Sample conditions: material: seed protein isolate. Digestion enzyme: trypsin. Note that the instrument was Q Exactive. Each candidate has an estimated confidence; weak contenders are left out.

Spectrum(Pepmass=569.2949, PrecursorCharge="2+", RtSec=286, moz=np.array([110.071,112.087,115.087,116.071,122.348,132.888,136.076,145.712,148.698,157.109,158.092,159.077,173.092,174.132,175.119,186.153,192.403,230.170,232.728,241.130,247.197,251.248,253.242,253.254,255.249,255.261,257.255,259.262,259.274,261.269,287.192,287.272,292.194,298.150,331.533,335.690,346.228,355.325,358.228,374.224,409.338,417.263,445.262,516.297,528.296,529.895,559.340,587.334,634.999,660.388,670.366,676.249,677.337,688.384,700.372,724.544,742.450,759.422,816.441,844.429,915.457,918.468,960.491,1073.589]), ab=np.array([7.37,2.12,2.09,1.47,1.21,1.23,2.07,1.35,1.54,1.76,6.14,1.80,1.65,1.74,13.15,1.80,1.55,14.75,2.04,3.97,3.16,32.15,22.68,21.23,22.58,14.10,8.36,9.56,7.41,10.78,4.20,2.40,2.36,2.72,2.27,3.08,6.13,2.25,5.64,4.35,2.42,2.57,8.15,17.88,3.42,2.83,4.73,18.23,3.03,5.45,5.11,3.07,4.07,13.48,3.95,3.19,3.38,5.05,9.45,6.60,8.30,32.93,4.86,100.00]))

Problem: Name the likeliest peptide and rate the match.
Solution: [TMT6plex]-GSAAATAGM[Oxidation]R
ID confidence: 90%

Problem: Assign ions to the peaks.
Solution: y1 175.119; b1 287.192; b2 374.224; b3 445.262; b4 516.297; b5 587.334; b6 688.384; b7 759.422; b8 816.441; y1-18 157.109; y1-17 158.092; y8-64 700.372; b6-18 670.366; a2 346.228; a3 417.263; a5 559.340; a6 660.388; imm R-17 112.087; intact tag 230.170

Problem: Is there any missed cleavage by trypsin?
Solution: No missed sites.